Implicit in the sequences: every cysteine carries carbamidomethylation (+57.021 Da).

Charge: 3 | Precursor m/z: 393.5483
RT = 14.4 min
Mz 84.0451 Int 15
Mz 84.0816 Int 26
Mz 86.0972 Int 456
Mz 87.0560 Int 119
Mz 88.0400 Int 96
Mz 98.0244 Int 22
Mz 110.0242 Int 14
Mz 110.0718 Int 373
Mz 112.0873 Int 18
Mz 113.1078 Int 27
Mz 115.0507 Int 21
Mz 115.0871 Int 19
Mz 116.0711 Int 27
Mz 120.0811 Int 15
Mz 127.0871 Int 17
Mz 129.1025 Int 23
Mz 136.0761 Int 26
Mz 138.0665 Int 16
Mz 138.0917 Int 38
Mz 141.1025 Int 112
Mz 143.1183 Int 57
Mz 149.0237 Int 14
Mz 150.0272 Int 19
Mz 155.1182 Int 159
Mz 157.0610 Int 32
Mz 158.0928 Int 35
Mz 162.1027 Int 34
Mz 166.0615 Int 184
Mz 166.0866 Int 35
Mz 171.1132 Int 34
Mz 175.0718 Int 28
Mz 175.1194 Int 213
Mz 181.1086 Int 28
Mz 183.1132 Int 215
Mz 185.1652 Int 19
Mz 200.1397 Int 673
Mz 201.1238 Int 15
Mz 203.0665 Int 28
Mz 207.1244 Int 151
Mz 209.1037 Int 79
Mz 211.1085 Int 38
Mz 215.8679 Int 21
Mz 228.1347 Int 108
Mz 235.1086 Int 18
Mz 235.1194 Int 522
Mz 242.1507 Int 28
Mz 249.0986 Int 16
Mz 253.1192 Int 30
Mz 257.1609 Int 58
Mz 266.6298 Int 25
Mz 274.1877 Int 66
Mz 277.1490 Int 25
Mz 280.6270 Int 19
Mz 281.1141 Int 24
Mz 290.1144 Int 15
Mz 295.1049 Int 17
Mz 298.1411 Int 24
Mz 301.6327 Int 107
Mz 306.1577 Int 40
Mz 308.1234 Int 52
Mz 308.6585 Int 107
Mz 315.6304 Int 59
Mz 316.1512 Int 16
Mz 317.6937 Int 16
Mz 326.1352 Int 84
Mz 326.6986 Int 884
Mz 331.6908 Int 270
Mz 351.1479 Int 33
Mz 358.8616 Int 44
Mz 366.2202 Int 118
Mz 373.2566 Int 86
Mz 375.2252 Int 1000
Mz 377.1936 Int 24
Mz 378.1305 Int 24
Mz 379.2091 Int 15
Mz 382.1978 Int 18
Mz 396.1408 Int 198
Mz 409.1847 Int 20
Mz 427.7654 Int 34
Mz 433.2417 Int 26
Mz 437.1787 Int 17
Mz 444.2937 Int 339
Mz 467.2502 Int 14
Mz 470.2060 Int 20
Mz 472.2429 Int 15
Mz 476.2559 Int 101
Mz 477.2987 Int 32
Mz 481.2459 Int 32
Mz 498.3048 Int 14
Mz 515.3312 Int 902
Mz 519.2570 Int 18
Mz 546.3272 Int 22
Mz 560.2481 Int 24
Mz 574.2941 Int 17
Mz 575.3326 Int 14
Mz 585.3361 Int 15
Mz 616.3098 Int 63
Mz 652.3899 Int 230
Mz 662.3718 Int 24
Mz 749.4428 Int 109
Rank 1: NLSDPHAAVVR (0.99)
Chemical formula: C50H83N17O16; Calculated mass: 1177.6204 Da; Precursor mass error: +2.3 ppm; Intensity explained: 74%; Bond coverage: 8 of 10; Protein match: Uncharacterized protein (NITINOP_0053, A0A0S4KRL7); Observed mass: 1177.623 Da; Order not fixed by the main ion series: N1-L2, S3-D4
Peak assignments: 86.10 is imm(L/I) | 87.06 is a_1 | 88.04 is imm(D) | 110.07 is imm(H) | 112.09 is imm(R-NH3) | 143.12 is internal AV-CO | 158.09 is y_1-NH3 | 171.11 is internal AV | 175.07 is internal SD-CO | 175.12 is y_1 | 181.11 is internal HA-CO | 183.11 is internal LS-H2O | 200.14 is a_2 | 201.12 is internal LS | 203.07 is internal SD | 207.12 is internal PH-CO | 209.10 is internal HA | 211.11 is b_2-NH3 | 228.13 is b_2 | 235.12 is internal PH | 242.15 is internal AAV | 257.16 is y_2-NH3 | 274.19 is y_2 | 298.14 is b_3-NH3 | 306.16 is internal PHA | 316.15 is internal LSD | 326.70 is y_6²⁺ | 373.26 is y_3 | 375.23 is y_7²⁺ | 377.19 is internal PHAA | 379.21 is internal HAAV | 437.18 is internal SDPH | 444.29 is y_4 | 467.25 is y_9-H2O²⁺ | 476.26 is y_9²⁺ | 498.30 is y_5-NH3 | 515.33 is y_5 | 575.33 is internal PHAAVV | 652.39 is y_6 | 749.44 is y_7

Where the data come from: The sample material stems from Candidatus Nitrospira inopinata. Digestion enzyme: trypsin. The instrument in this experiment was Q Exactive HF; ions were fragmented by HCD.